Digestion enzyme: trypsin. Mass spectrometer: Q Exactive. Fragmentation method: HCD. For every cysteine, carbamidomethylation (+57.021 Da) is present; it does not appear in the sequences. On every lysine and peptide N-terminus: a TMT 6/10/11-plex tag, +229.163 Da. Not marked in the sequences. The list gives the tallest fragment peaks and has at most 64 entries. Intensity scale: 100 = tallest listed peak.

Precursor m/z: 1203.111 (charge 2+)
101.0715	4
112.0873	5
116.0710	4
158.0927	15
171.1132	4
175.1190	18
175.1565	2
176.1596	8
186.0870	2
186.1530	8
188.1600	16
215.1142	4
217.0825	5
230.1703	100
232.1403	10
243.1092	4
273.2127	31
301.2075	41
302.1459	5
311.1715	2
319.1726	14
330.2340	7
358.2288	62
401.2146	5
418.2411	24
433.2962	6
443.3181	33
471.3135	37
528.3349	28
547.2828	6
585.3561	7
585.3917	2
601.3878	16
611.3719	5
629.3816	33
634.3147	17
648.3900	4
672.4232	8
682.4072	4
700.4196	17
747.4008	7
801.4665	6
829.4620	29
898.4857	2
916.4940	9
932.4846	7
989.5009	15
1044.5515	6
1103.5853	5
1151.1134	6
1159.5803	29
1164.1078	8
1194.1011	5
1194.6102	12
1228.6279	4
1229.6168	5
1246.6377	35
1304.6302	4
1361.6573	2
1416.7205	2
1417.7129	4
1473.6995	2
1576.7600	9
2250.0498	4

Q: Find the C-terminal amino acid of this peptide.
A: R, that is, arginine.

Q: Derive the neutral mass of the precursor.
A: The expression (m/z − 1.00728) × 2 evaluates to 2404.207 Da.

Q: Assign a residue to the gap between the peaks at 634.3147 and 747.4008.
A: A gap of 113.0861 fits leucine or isoleucine (L/I), residue mass 113.0841.

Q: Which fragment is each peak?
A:
175.1190 → y1
232.1403 → y2
319.1726 → y3
418.2411 → y4
547.2828 → y5
634.3147 → y6
747.4008 → y7
932.4846 → y9
989.5009 → y10
1246.6377 → y13
1361.6573 → y14
1576.7600 → y16
301.2075 → b1
358.2288 → b2
471.3135 → b3
528.3349 → b4
629.3816 → b5
700.4196 → b6
829.4620 → b7
916.4940 → b8
1044.5515 → b9
1159.5803 → b10
1416.7205 → b13
158.0927 → y1-NH3
215.1142 → y2-NH3
302.1459 → y3-NH3
401.2146 → y4-NH3
1228.6279 → y13-H2O
1229.6168 → y13-NH3
611.3719 → b5-H2O
682.4072 → b6-H2O
898.4857 → b8-H2O
273.2127 → a1
330.2340 → a2
443.3181 → a3
601.3878 → a5
672.4232 → a6
801.4665 → a7
1194.1011 → precursor-H2O(2+)
171.1132 → internal GL
186.0870 → internal GQ
217.0825 → internal ES
243.1092 → internal GGQ
101.0715 → immonium Q
112.0873 → immonium R-NH3
230.1703 → whole tag
1194.6102 → precursor-H2O(2+) iso1

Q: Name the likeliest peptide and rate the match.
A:
  AGLGTAESQN[Deamidated]SGLGGQLSEVSGR	99%

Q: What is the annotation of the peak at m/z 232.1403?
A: m/z 232.1403: y2, the last 2 residues (GR), charge 1+.

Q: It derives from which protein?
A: Synaptopodin 2-like protein (Synpo2l, Q8BWB1), residues 361 to 383.